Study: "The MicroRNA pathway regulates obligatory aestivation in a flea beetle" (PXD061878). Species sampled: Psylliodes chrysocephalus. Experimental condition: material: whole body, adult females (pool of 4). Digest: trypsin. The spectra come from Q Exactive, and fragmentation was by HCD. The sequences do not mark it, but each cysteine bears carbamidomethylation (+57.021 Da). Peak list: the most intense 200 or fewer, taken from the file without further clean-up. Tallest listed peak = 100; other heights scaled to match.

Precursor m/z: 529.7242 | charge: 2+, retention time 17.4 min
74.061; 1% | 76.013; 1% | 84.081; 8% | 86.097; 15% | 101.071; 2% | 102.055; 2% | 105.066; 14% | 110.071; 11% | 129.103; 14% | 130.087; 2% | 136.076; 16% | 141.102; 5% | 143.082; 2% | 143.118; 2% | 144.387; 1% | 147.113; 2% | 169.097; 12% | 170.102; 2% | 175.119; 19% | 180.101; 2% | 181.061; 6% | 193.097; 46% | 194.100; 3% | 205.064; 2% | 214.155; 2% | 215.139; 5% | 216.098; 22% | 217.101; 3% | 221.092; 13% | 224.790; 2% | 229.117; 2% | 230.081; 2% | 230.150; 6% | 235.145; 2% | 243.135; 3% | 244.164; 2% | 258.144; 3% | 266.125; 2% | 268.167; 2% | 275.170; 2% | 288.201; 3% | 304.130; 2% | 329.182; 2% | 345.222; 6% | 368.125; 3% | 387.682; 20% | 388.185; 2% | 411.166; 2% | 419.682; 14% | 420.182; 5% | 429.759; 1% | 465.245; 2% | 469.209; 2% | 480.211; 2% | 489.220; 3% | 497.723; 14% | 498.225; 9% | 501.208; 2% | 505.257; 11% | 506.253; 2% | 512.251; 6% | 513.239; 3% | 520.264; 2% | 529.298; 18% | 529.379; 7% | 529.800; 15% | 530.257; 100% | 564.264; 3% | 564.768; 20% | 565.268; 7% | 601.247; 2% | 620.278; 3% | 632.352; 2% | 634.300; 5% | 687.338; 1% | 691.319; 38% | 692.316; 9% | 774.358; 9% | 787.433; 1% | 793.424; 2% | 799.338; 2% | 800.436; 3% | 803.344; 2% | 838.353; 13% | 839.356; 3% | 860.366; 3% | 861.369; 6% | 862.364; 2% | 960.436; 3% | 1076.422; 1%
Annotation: 175.119 y1, 288.201 y2, 345.222 y3, 505.257 y4, 634.300 y5, 691.319 y6, 838.353 y7, 419.682 y7(2+), 501.208 y8(2+), 221.092 b2, 368.125 b3, 774.358 y7-CH4SO, 387.682 y7-CH4SO(2+), 411.166 y7-NH3(2+), 304.130 b3-CH4SO, 193.097 a2, 497.723 parent-CH4SO(2+), 205.064 int(M(+15.99)G), 86.097 immonium L/I, 102.055 immonium E, 136.076 immonium Y, 194.100 a2 M+1, 388.185 y7-CH4SO(2+) M+1, 420.182 y7(2+) M+1, 498.225 parent-CH4SO(2+) M+1, 692.316 y6 M+1, 839.356 y7 M+1
Proposed sequence: GYM(+15.99)GECGLR (99%)
PTMs: oxidation on M3
Calculated monoisotopic mass: 1057.4321 Da
Observed mass: 1057.434 Da
Residues the ladder does not order: none
Probable second peptide in the scan: SQLEPAVGTTHCER/3 at m/z 528.92, with 216.098 b2, 329.182 b3, 601.247 y4, 803.344 y6, 860.366 y7